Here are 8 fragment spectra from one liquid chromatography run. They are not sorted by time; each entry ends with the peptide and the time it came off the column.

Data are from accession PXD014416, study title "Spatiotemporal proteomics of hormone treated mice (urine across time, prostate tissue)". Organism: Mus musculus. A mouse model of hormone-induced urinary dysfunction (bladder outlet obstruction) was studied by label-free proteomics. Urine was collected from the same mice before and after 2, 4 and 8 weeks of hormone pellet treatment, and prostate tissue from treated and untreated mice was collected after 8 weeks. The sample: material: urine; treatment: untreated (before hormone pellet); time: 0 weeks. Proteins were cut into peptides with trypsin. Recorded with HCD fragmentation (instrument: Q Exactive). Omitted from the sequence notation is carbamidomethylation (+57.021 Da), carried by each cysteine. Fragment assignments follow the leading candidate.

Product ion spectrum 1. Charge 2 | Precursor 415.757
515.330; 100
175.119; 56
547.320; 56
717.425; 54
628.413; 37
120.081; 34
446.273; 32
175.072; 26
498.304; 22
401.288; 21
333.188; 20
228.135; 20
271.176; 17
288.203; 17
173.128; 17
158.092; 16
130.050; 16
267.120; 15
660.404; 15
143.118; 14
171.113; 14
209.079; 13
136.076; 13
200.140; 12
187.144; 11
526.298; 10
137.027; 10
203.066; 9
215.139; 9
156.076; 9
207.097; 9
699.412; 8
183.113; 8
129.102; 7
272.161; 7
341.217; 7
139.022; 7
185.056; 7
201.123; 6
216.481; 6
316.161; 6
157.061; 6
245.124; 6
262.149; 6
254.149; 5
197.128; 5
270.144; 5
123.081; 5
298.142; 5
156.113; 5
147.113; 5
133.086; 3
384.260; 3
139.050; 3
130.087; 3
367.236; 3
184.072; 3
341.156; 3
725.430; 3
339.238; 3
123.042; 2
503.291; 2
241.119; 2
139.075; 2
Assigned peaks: a(2)+ = 143.118, y(1)-NH3+ = 158.092, b(2)+ = 171.113, y(1)+ = 175.119, y(2)-NH3+ = 245.124, int. GLT-H2O = 254.149, y(2)+ = 262.149, int. GLT = 272.161, y(3)-NH3+ = 316.161, y(3)+ = 333.188, b(4)-H2O+ = 367.236, y(4)+ = 446.273, y(5)+ = 547.320, y(6)+ = 660.404, y(7)-H2O+ = 699.412, y(7)+ = 717.425
Call: LGLTLASR 99%
tR = 47.1 min

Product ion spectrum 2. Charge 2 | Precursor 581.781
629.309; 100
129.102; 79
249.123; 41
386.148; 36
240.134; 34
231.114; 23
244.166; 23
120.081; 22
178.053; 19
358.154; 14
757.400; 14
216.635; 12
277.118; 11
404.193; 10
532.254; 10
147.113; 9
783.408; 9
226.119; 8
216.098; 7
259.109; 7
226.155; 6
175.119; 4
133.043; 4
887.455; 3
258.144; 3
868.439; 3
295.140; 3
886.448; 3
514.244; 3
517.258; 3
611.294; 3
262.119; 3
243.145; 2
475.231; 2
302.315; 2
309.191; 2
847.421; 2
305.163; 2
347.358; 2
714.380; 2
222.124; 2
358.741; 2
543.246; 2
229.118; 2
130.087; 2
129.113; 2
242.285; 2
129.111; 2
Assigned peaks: Imm-F = 120.081, y(1)-H2O+ = 129.102, y(1)-NH3+ = 130.087, Imm-C(cam) = 133.043, y(1)+ = 147.113, int. PGA = 226.119, y(2)-H2O+ = 226.155, int. EK-H2O = 240.134, y(2)+ = 244.166, a(2)+ = 249.123, int. EK = 258.144, b(2)-H2O+ = 259.109, b(2)+ = 277.118, int. PGAC = 386.148, y(3)+ = 404.193, y(4)+ = 475.231, y(9)++ = 517.258, y(5)+ = 532.254, y(6)+ = 629.309, y(7)+ = 757.400, y(8)-H2O+ = 868.439, y(8)+ = 886.448
Call: EFEKPGACPK 99%
tR = 18.7 min

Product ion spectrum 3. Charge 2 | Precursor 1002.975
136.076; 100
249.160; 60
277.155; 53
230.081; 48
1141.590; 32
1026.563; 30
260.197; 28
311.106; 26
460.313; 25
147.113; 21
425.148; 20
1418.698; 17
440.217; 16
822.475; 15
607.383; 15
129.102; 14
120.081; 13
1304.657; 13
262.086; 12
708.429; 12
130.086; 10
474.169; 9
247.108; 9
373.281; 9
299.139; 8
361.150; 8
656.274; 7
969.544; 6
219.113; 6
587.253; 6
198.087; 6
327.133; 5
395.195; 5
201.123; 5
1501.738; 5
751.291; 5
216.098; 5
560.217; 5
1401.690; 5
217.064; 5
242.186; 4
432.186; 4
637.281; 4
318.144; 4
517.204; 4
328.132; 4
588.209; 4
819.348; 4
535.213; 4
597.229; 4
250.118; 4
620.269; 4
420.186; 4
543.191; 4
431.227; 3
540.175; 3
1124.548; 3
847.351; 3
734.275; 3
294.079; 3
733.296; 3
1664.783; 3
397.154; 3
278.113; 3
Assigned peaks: Imm-F = 120.081, y(1)-H2O+ = 129.102, y(1)-NH3+ = 130.086, Imm-Y = 136.076, y(1)+ = 147.113, int. NT-H2O = 198.087, int. SI = 201.123, int. NT = 216.098, y(2)-H2O+ = 242.186, a(2)+ = 249.160, int. NY-CO = 250.118, y(2)+ = 260.197, int. M[Oxidation]N = 262.086, b(2)+ = 277.155, int. NY = 278.113, int. YY-CO = 299.139, int. YM[Oxidation] = 311.106, int. YY = 327.133, y(3)+ = 373.281, int. GFNT = 420.186, int. YM[Oxidation]N = 425.148, b(3)+ = 440.217, y(4)+ = 460.313, int. YYM[Oxidation] = 474.169, int. M[Oxidation]NYD = 540.175, b(4)+ = 587.253, int. YYM[Oxidation]N = 588.209, y(5)+ = 607.383, y(6)+ = 708.429, y(7)+ = 822.475, y(8)+ = 969.544, y(9)+ = 1026.563, y(10)+ = 1141.590, y(11)+ = 1304.657, y(12)+ = 1418.698, y(13)-CH4SO+ = 1501.738
Call: IYYM[Oxidation]NYDGFNTFSILK 99%
tR = 92.1 min

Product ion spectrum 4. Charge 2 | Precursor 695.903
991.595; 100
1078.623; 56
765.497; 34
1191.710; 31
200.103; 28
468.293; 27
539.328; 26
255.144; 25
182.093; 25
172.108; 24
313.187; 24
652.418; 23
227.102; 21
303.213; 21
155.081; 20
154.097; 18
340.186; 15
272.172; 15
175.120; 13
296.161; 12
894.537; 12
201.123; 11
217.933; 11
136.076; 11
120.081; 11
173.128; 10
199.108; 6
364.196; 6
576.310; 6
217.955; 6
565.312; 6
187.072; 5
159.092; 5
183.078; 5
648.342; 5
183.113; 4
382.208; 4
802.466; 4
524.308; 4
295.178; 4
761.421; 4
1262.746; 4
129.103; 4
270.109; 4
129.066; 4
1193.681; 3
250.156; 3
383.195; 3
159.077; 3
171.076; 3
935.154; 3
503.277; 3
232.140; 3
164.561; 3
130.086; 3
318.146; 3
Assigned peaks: a(2)+ = 172.108, int. LS-CO = 173.128, y(1)+ = 175.120, b(2)-H2O+ = 182.093, b(2)-NH3+ = 183.078, int. LS-H2O = 183.113, int. PE-CO = 199.108, b(2)+ = 200.103, int. LS = 201.123, int. PE = 227.102, y(2)-NH3+ = 255.144, y(2)+ = 272.172, b(3)-H2O+ = 295.178, b(3)-NH3+ = 296.161, b(3)+ = 313.187, int. PEL = 340.186, b(4)-H2O+ = 382.208, b(4)-NH3+ = 383.195, y(4)+ = 468.293, int. PELLA = 524.308, y(5)+ = 539.328, y(6)+ = 652.418, y(7)+ = 765.497, y(8)+ = 894.537, y(9)+ = 991.595, y(10)+ = 1078.623, y(11)+ = 1191.710, y(12)+ = 1262.746
Call: QALSPELLAPVPR 99%
tR = 64.7 min

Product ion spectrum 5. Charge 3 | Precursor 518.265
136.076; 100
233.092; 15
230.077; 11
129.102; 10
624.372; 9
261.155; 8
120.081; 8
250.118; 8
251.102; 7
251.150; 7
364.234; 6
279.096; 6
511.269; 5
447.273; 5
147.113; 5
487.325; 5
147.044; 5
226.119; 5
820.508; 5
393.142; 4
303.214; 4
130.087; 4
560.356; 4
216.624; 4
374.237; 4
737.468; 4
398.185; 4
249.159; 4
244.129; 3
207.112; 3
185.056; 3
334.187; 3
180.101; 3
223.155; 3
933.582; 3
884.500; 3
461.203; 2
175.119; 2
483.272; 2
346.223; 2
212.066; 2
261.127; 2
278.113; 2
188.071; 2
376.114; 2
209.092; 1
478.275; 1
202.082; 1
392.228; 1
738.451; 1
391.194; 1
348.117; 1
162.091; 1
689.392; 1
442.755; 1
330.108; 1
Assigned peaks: y(1)-H2O+ = 129.102, y(1)-NH3+ = 130.087, Imm-Y = 136.076, y(1)+ = 147.113, int. DN-CO = 202.082, int. IH-CO = 223.155, int. DN = 230.077, y(2)-NH3+ = 244.129, int. NY-CO = 250.118, a(2)+ = 251.102, int. IH = 251.150, int. IM[Oxidation] = 261.127, y(2)+ = 261.155, int. NY = 278.113, b(2)+ = 279.096, int. IHL = 364.234, y(3)+ = 374.237, b(3)-NH3+ = 376.114, b(3)+ = 393.142, int. M[Oxidation]IH = 398.185, y(7)++ = 442.755, int. HLIN = 478.275, y(4)+ = 487.325, int. IM[Oxidation]IH = 511.269, y(5)+ = 624.372, y(6)+ = 737.468, y(7)-CH4SO+ = 820.508, y(7)+ = 884.500, y(8)-CH4SO+ = 933.582
Call: YDNYIM[Oxidation]IHLINK 99%
tR = 63.7 min

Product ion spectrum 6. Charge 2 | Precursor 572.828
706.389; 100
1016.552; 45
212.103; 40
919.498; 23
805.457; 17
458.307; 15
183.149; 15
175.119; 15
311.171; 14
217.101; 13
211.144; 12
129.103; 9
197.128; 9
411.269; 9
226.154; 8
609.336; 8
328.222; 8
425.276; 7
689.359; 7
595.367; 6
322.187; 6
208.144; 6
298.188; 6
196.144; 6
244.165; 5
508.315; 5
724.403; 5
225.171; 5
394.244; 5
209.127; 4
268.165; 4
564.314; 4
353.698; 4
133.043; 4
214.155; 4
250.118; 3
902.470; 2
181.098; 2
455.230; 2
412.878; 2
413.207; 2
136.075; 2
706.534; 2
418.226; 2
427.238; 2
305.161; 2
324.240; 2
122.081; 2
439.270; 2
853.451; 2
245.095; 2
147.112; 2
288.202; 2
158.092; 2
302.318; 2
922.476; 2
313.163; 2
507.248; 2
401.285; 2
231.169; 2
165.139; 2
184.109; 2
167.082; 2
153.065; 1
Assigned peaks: Imm-Y = 136.075, y(1)-NH3+ = 158.092, y(1)+ = 175.119, int. PN-CO = 184.109, int. VP = 197.128, b(2)-H2O+ = 208.144, b(2)-NH3+ = 209.127, int. PN = 212.103, b(2)+ = 226.154, int. PGI = 268.165, int. PNV = 311.171, b(3)-H2O+ = 322.187, y(6)++ = 353.698, a(4)+ = 411.269, b(4)+ = 439.270, parent-NH3++ = 564.314, y(5)+ = 609.336, y(6)-NH3+ = 689.359, y(6)+ = 706.389, y(7)+ = 805.457, y(8)-NH3+ = 902.470, y(8)+ = 919.498, y(9)+ = 1016.552
Call: KPNVPGIYTR 99%
tR = 34.4 min

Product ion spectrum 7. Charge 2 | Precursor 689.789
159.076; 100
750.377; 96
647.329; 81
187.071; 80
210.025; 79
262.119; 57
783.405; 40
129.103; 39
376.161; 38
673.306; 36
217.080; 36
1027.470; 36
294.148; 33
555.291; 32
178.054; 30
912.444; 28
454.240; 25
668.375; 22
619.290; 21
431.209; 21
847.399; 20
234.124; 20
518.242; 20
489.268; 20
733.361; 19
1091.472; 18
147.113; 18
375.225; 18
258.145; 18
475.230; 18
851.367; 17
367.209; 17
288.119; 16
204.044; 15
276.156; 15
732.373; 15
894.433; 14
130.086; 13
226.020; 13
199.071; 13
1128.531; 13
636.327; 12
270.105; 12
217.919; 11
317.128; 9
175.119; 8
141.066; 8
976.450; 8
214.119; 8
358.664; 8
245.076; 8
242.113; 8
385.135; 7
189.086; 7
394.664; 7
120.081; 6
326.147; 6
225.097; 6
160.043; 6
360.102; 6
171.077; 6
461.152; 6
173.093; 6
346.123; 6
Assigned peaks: y(1)-H2O+ = 129.103, y(1)-NH3+ = 130.086, y(1)+ = 147.113, a(2)+ = 159.076, b(2)+ = 187.071, b(3)-H2O+ = 270.105, b(3)+ = 288.119, y(2)+ = 294.148, int. TSH = 326.147, int. TDE = 346.123, int. DED = 360.102, y(3)-CH4SO+ = 367.209, b(4)-H2O+ = 385.135, y(3)+ = 431.209, y(4)-CH4SO+ = 454.240, int. TDED = 461.152, y(4)+ = 518.242, y(5)-CH4SO+ = 555.291, y(5)+ = 619.290, y(6)-CH4SO+ = 668.375, y(6)+ = 732.373, y(7)-CH4SO+ = 783.405, y(7)+ = 847.399, y(8)-CH4SO+ = 912.444, y(8)+ = 976.450, y(9)-CH4SO+ = 1027.470, y(9)+ = 1091.472
Call: DATDEDLTSHM[Oxidation]K 99%
tR = 19.5 min

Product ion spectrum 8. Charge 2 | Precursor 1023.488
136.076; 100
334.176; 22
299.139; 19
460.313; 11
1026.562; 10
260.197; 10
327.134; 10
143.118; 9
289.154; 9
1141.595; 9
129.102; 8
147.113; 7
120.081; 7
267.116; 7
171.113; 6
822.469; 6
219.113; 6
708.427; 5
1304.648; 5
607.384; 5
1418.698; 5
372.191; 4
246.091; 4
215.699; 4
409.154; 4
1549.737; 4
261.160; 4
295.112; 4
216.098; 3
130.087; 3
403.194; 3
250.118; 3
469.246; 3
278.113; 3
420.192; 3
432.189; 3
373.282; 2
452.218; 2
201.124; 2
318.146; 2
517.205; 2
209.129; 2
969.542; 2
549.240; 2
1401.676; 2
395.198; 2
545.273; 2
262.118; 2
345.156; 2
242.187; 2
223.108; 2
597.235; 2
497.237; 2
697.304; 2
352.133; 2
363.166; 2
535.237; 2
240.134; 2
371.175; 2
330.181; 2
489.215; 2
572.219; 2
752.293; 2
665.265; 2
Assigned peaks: Imm-F = 120.081, y(1)-H2O+ = 129.102, y(1)-NH3+ = 130.087, Imm-Y = 136.076, a(2)+ = 143.118, y(1)+ = 147.113, b(2)+ = 171.113, int. SI = 201.124, int. NT = 216.098, y(2)-H2O+ = 242.187, int. MN = 246.091, int. NY-CO = 250.118, y(2)+ = 260.197, int. FN = 262.118, int. YM-CO = 267.116, int. NY = 278.113, int. YM = 295.112, int. YY-CO = 299.139, int. YY = 327.134, b(3)+ = 334.176, int. FNT-H2O = 345.156, int. FNT = 363.166, y(3)+ = 373.282, int. YMN = 409.154, y(4)+ = 460.313, a(4)+ = 469.246, b(4)+ = 497.237, int. YYMN = 572.219, y(5)+ = 607.384, y(6)+ = 708.427, y(7)+ = 822.469, y(8)+ = 969.542, y(9)+ = 1026.562, y(10)+ = 1141.595, y(11)+ = 1304.648, y(12)-NH3+ = 1401.676, y(12)+ = 1418.698, y(13)+ = 1549.737
Call: GIYYMNYDGFNTFSILK 99%
tR = 95.9 min